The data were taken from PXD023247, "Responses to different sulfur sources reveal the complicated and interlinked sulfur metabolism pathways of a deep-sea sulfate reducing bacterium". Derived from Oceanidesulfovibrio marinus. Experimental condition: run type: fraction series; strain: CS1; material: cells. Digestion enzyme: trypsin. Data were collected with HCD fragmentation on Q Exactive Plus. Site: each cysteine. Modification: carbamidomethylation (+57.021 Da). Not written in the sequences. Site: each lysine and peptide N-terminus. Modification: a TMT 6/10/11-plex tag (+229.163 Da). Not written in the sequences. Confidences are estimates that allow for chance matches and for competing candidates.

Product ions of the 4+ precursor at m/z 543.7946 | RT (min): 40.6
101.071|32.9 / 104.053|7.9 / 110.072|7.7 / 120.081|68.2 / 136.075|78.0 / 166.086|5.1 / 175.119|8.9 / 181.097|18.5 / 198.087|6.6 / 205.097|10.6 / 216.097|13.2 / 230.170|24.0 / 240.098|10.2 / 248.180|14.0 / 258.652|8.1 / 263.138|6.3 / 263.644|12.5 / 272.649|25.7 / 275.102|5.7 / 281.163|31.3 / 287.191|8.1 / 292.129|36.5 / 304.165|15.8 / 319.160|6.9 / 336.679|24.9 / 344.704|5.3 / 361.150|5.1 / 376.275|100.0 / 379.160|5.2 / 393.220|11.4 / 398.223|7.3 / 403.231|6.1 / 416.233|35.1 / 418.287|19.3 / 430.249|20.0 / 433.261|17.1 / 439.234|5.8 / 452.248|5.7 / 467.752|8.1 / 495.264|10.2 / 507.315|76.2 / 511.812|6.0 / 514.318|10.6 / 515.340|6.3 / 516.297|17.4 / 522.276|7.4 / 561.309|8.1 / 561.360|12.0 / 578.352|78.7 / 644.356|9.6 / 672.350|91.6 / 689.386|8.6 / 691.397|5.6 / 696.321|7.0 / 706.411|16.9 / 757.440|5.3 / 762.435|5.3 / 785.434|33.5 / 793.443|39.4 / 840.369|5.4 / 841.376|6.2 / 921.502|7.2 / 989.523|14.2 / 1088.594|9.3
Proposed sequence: GEQQLFGVYQSQAMK, probability 0.99
Formula: C91[13C]8H156N22[15N]2O28S; Calculated mass: 2171.1451 Da; Error: +1.9 ppm; Cleavages seen: 12 of 14; Source protein: Uncharacterized protein (E8L03_18210, A0ABX6NL32); Position in protein: 13-27; Observed mass: 2171.149 Da; Order not fixed by the main ion series: F6-G7
Peak annotations: y_1 = 376.275; b_4 = 672.350; y_3 = 578.352; imm. Y = 136.075; y_2 = 507.315; imm. F = 120.081; y_5 = 793.443; int YQ = 292.129; b_2 = 416.233; b_5 = 785.434; imm. Q = 101.071; intact tag = 230.170; a_3 = 516.297; y_4 = 706.411; int FGV = 304.165; b_7 = 989.523; int QS = 216.097; int FG = 205.097; a_4 = 644.356; b_8 = 1088.594; y_4-17 = 689.386; b_1 = 287.191; imm. M = 104.053; b_2-18 = 398.223; y_6 = 921.502; int QS-18 = 198.087; int VY = 263.138; y_6-18(2+) = 452.248; a_5 = 757.440; int YQS = 379.160; int YQS-18 = 361.150